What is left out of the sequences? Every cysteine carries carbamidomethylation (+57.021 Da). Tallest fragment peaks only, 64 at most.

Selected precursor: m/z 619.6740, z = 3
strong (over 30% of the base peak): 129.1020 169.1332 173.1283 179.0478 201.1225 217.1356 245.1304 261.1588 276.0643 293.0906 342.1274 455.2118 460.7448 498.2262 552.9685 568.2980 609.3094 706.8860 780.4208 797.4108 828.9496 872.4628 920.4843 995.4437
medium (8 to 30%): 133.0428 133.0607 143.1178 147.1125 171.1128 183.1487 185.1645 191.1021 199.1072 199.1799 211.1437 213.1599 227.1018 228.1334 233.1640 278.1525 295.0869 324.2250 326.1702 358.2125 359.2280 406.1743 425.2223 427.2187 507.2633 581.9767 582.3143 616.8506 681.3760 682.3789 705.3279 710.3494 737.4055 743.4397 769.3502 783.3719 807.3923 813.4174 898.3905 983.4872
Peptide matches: {"ISPFGHGLKPLDVAFMK": "almost certain, 99%"}
Formula: C88H137N21O21S
Calculated monoisotopic mass: 1856.0019 Da
Bond coverage: 10 of 16
Measured neutral mass: 1856.000 Da
Order taken from the database: G5-K9, P10-L11, D12-V13
Annotation: y1 (147.1125), y2 (278.1525), y3 (425.2223), y6 (710.3494), y8 (920.4843), y8++ (460.7448), y13++ (706.8860), y14++ (780.4208), y15++ (828.9496), y15+++ (552.9685), y16++ (872.4628), y16+++ (581.9767), b2 (201.1225), b13++ (681.3760), y1-H2O (129.1020), a2 (173.1283), PLD internal (326.1702), PFGHGL internal (609.3094), y16+++ isotope (582.3143)

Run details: Derived from Homo sapiens. Experimental condition: strain: K562; treatment: none (nuclear proteome); extract: nuclear extract, FASP digest; method: label-free, SAX fractionation; fraction: SAX pH 8. Tandem mass spectra were obtained by HCD.